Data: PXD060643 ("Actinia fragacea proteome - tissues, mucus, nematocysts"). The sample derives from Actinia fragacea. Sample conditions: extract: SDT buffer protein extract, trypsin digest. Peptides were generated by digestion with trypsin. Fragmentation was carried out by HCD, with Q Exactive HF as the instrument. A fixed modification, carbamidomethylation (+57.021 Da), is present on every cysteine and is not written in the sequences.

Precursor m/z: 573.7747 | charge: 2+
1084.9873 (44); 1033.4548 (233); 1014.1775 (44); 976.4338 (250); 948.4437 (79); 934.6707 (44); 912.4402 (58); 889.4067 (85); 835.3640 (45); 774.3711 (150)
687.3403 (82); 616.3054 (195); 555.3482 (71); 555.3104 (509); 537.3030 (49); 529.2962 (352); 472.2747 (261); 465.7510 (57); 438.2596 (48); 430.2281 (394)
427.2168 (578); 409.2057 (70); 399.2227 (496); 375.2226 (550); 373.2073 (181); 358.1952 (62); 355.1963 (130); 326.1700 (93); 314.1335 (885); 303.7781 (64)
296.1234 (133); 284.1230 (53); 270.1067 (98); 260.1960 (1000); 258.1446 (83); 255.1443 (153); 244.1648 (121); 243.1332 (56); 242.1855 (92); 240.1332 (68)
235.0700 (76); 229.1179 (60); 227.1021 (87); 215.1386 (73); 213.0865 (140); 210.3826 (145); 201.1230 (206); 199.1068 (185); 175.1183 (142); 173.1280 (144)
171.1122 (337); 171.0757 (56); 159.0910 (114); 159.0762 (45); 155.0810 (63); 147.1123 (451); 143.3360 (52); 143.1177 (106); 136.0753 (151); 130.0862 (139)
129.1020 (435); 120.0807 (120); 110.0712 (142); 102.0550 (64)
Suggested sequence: LGSDSAWGPEK
Reliability: 99%
PTMs: none | Theoretical neutral mass: 1145.5353 Da | Backbone bonds with an ion: 9 of 10 | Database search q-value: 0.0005 | Observed mass: 1145.535 Da
Fragment ions:
1084.9873 (44) (none); 1033.4548 (233) (y10); 1014.1775 (44) (none); 976.4338 (250) (y9); 948.4437 (79) (none); 934.6707 (44) (none); 912.4402 (58) (none); 889.4067 (85) (y8); 835.3640 (45) (none); 774.3711 (150) (y7)
687.3403 (82) (y6); 616.3054 (195) (y5); 555.3482 (71) (none); 555.3104 (509) (none); 537.3030 (49) (none); 529.2962 (352) (none); 472.2747 (261) (none); 465.7510 (57) (none); 438.2596 (48) (none); 430.2281 (394) (y4)
427.2168 (578) (none); 409.2057 (70) (none); 399.2227 (496) (none); 375.2226 (550) (none); 373.2073 (181) (y3); 358.1952 (62) (none); 355.1963 (130) (y3-H2O); 326.1700 (93) (none); 314.1335 (885) (none); 303.7781 (64) (none)
296.1234 (133) (none); 284.1230 (53) (internal GPE); 270.1067 (98) (none); 260.1960 (1000) (none); 258.1446 (83) (b3); 255.1443 (153) (none); 244.1648 (121) (none); 243.1332 (56) (none); 242.1855 (92) (none); 240.1332 (68) (b3-H2O)
235.0700 (76) (none); 229.1179 (60) (none); 227.1021 (87) (none); 215.1386 (73) (none); 213.0865 (140) (none); 210.3826 (145) (none); 201.1230 (206) (none); 199.1068 (185) (none); 175.1183 (142) (none); 173.1280 (144) (none)
171.1122 (337) (b2); 171.0757 (56) (none); 159.0910 (114) (Imm-W); 159.0762 (45) (none); 155.0810 (63) (none); 147.1123 (451) (y1); 143.3360 (52) (none); 143.1177 (106) (a2); 136.0753 (151) (none); 130.0862 (139) (y1-NH3)
129.1020 (435) (y1-H2O); 120.0807 (120) (none); 110.0712 (142) (none); 102.0550 (64) (Imm-E)